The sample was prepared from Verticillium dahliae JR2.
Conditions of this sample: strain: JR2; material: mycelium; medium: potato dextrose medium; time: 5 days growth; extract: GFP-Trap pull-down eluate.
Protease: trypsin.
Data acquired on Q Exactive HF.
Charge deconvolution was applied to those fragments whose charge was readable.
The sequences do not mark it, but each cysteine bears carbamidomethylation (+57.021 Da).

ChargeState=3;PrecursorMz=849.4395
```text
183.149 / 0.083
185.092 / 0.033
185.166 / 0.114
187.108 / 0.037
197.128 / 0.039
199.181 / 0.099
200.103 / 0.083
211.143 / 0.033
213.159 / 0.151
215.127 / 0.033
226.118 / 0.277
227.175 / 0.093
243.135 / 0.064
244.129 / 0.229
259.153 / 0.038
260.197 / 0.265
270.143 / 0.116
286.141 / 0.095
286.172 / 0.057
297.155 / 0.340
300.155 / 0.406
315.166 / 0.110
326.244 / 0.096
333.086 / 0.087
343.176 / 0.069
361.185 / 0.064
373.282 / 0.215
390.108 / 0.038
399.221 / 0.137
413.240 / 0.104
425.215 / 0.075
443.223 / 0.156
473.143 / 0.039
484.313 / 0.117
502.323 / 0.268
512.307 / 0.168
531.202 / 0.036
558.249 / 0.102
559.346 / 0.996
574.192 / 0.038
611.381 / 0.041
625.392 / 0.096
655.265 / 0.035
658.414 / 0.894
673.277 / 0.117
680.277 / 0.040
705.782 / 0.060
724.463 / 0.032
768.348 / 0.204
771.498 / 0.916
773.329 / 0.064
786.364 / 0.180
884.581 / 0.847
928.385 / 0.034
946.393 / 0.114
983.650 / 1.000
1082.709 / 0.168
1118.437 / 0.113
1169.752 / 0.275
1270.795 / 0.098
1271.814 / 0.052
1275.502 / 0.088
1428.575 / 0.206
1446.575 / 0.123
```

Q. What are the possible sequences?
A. AATAQDDICGDGTTSVVLLVGELLK, probability 0.99

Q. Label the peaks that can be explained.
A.
int. VL-28 185.166
int. SV 187.108
int. LL-28 199.181
int. AQ 200.103
int. VL 213.159
b3-18 226.118
int. LL 227.175
int. EL 243.135
b3 244.129
y2 260.197
int. VGE 286.141
b4-18 297.155
int. GEL 300.155
b4 315.166
int. VLL 326.244
int. CGD 333.086
y3 373.282
int. CGDG 390.108
int. LVGE 399.221
int. GELL 413.240
b5-18 425.215
b5 443.223
y4-18 484.313
y4 502.323
b6 558.249
y5 559.346
b7-18 655.265
y6 658.414
b7 673.277
b8-18 768.348
y7 771.498
b8 786.364
y8 884.581
b9-18 928.385
b9 946.393
y9 983.650
y10 1082.709
b11 1118.437
y11 1169.752
y12 1270.795
b15-18 1446.575

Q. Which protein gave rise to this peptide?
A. T-complex protein 1 subunit zeta (BJF96_g4980, A0AA44WM21), residues 80 to 104 (other genes whose proteins hold it: 1).

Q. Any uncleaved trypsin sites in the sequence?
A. No missed cleavages.

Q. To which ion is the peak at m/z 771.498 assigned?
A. The signal at m/z 771.498 is annotated y7: the last 7 residues (LVGELLK), charge 1+.